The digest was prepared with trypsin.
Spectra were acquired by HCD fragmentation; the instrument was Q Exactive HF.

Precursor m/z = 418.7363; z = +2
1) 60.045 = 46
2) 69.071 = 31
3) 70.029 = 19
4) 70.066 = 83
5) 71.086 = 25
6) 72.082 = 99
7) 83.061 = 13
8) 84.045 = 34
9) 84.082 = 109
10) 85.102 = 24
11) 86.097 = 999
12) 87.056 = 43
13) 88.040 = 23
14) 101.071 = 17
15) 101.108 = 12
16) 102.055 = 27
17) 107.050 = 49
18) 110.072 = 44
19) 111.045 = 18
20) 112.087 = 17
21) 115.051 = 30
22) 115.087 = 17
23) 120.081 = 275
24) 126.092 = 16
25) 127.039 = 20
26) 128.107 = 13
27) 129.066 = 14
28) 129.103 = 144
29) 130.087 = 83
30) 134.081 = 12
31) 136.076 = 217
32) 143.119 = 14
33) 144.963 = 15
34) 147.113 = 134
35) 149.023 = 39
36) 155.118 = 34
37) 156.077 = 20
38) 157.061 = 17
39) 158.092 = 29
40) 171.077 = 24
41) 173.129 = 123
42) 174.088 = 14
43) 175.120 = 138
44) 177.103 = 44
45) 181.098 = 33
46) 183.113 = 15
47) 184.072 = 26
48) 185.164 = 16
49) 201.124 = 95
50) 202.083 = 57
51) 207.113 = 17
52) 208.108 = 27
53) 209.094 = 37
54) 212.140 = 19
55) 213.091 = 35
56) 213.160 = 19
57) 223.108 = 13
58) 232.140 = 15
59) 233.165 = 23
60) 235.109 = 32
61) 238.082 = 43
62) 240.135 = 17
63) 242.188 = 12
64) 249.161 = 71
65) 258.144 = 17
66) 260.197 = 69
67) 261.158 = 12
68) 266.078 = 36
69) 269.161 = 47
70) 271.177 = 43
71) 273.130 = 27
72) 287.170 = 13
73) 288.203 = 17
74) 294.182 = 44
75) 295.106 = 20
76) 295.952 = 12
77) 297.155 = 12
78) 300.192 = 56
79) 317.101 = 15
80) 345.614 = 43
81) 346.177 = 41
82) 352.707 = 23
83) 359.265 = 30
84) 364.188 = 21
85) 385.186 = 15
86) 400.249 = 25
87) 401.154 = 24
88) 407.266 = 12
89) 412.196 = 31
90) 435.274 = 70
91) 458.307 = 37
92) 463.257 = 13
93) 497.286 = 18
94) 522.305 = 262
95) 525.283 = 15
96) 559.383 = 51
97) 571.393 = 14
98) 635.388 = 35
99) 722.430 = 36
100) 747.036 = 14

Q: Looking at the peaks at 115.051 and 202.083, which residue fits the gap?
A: A difference of 87.032 is observed; it matches serine (S), residue mass 87.032.

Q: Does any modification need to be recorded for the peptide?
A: No modification to report.

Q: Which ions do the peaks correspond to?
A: 175.120 = y1, 288.203 = y2, 435.274 = y3, 522.305 = y4, 635.388 = y5, 115.051 = b2, 202.083 = b3, 158.092 = y1-NH3, 271.177 = y2-NH3, 352.707 = y6-H2O^2+, 184.072 = b3-H2O, 297.155 = b4-H2O, 87.056 = a2, 174.088 = a3, 173.129 = int SL-CO, 183.113 = int SL-H2O, 201.124 = int SL, 207.113 = int SF-CO, 233.165 = int FL-CO, 235.109 = int SF, 240.135 = int GSL-H2O, 258.144 = int GSL, 261.158 = int FL, 60.045 = imm(S), 86.097 = imm(L/I), 112.087 = imm(R-NH3), 120.081 = imm(F)

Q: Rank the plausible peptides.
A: GGSLSFLR 99%